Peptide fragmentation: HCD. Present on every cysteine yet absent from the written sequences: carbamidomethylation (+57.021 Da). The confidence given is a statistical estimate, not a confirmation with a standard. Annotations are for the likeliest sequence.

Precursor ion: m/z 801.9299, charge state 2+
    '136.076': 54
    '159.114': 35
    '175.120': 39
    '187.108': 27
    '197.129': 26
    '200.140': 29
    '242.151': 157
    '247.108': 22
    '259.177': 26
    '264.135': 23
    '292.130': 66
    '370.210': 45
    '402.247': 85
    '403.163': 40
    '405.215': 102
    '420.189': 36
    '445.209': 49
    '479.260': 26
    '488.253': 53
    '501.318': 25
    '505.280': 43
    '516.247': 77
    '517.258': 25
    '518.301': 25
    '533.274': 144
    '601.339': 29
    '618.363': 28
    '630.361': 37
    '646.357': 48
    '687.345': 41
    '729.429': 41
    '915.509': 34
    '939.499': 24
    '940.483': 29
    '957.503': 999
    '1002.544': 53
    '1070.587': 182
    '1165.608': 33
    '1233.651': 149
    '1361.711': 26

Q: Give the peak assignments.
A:
175.120 y1 +R
402.247 y3 +QV
630.361 y5 +LD
957.503 y8 +PTE
479.260 y8^2
1070.587 y9 +I
1233.651 y10 +Y
1361.711 y11 +Q
242.151 b3 +GAI
370.210 b4 +Q
533.274 b5 +Y
646.357 b6 +I
939.499 y8-H2O
940.483 y8-NH3
516.247 b5-NH3
505.280 a5
618.363 a6
264.135 QY-CO internal
292.130 QY internal
405.215 IQY internal
518.301 IQYI internal
136.076 immonium Y

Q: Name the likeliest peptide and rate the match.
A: GAIQYIPTELDQVR (confidence 99%)

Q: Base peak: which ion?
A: You are looking at y8 at m/z 957.503, which corresponds to the last 8 residues (PTELDQVR), charge 1+.

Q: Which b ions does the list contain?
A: b3, b4, b5 and b6.

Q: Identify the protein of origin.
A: Eukaryotic translation initiation factor 3 subunit M (EIF3M, Q7L2H7), residues 135 to 148.